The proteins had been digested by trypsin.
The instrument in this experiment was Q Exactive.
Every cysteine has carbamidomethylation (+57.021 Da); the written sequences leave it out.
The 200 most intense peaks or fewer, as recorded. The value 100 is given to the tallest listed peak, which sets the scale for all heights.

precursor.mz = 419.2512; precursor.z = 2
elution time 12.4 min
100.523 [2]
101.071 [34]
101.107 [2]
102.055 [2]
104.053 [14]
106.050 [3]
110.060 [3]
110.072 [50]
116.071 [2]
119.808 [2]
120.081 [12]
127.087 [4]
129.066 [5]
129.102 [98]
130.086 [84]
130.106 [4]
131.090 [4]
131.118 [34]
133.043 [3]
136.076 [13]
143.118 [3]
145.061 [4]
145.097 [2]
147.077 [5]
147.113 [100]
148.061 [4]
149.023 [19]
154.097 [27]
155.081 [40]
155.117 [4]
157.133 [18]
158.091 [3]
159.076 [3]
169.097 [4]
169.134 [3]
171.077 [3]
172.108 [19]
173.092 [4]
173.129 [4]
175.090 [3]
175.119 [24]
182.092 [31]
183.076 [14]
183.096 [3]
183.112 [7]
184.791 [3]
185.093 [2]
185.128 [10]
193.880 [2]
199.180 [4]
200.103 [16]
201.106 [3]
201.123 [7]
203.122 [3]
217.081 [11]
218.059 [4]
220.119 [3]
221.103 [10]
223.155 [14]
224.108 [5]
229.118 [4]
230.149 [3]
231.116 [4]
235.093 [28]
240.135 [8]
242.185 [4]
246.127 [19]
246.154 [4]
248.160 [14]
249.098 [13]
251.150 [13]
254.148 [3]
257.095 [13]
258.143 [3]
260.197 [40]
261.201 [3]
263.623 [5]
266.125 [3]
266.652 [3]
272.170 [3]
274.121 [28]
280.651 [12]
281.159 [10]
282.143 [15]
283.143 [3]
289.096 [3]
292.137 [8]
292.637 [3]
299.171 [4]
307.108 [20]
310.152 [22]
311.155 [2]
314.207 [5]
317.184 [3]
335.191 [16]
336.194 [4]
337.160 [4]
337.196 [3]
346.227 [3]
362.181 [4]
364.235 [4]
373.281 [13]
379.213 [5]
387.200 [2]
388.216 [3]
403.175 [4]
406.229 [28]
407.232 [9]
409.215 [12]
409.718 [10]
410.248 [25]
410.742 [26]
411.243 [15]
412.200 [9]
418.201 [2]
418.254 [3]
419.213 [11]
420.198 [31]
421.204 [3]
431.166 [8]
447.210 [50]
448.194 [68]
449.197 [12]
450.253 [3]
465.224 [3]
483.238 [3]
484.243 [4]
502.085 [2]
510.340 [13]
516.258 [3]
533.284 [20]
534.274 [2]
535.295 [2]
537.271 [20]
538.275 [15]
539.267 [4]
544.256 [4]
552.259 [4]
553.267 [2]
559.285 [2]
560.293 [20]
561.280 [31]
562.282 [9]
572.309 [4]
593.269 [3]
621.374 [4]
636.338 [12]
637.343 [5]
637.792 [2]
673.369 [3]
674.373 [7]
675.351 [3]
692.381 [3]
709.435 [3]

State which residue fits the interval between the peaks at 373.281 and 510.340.
The gap is 137.059, which matches histidine (H), residue mass 137.059.

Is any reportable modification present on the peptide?
No, none.

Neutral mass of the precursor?
The neutral mass is 836.488 Da, from (m/z − 1.00728) × 2.

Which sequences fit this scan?
* QAQHILK: 99%

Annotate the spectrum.
147.113 y1, 129.102 y1-18, 130.086 y1-17, 448.194 b4-17, 110.072 imm. H, 447.210 b4-18, 260.197 y2, 101.071 a1, 182.092 b2-18, 561.280 b5-17, 410.742 p-17^2, 410.248 p-18^2, 310.152 b3-18, 560.293 b5-18, 172.108 a2, 200.103 b2, 411.243 p-17^2 isotope, 223.155 int. HI-28, 183.076 b2-17, 373.281 y3, 510.340 y4, 251.150 int. HI, 449.197 b4-17 isotope, 280.651 b5-18^2, 562.282 b5-17 isotope, 224.108 b4-18^2, 337.160 int. AQH, 621.374 y5-17, 131.090 y1-17 isotope, 130.106 y1-18 isotope, 364.235 int. HIL, 242.185 y2-18, 709.435 y6, 266.125 int. QH, 183.096 b2-18 isotope, 465.224 b4, 261.201 y2 isotope, 201.106 b2 isotope, 311.155 b3-18 isotope, 101.107 imm. K

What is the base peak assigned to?
m/z: 147.113 | Ion: y1 | Description: the last residue (K), charge 1+

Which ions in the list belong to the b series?
b2 and b4.

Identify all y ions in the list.
y1, y2, y3, y4 and y6.

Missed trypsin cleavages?
The peptide contains none.